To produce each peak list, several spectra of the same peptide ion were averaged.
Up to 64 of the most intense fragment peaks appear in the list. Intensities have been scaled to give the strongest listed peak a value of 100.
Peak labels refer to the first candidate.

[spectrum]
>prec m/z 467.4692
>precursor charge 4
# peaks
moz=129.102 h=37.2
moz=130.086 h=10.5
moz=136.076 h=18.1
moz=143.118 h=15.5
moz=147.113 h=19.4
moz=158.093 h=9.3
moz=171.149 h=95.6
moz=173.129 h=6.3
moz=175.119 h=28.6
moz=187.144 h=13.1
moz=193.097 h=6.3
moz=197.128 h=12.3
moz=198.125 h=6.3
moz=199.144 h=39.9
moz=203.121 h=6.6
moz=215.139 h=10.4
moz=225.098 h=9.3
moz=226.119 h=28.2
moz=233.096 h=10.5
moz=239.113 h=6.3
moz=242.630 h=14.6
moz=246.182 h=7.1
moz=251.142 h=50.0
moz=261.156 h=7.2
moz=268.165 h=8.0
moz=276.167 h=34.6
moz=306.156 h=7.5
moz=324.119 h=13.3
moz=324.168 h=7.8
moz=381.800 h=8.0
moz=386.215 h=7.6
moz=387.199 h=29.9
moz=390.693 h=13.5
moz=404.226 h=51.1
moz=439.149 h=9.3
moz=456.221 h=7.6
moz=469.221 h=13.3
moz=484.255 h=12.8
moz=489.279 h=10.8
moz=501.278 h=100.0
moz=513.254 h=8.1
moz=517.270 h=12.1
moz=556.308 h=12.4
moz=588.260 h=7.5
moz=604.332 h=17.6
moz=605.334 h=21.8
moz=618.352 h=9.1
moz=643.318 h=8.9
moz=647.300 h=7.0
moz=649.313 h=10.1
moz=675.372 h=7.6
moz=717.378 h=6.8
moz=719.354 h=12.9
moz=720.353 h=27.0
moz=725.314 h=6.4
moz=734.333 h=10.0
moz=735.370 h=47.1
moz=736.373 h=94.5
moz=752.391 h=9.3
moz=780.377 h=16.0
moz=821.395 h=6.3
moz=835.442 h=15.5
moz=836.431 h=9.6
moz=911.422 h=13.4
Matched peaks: [(175.119, "y1"), (276.167, "y2"), (404.226, "y3"), (501.278, "y4"), (251.142, "y4^2"), (324.168, "b3"), (643.318, "b6"), (780.377, "b7"), (390.693, "b7^2"), (911.422, "b8"), (158.093, "y1-17"), (386.215, "y3-18"), (387.199, "y3-17"), (484.255, "y4-17"), (242.630, "y4-17^2"), (306.156, "b3-18"), (752.391, "a7")]
Rank 1: VSHTFAHMPQDDPQTR, confident
Theoretical neutral mass: 1865.8479 Da | Intensity explained: 35% | Bonds covered: 8 of 15 | Taxon: Escherichia coli | Residues whose order the peaks leave open: V1-H3, T4-A6, P9-D12

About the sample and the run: Species: Escherichia coli. The data were collected using HCD fragmentation.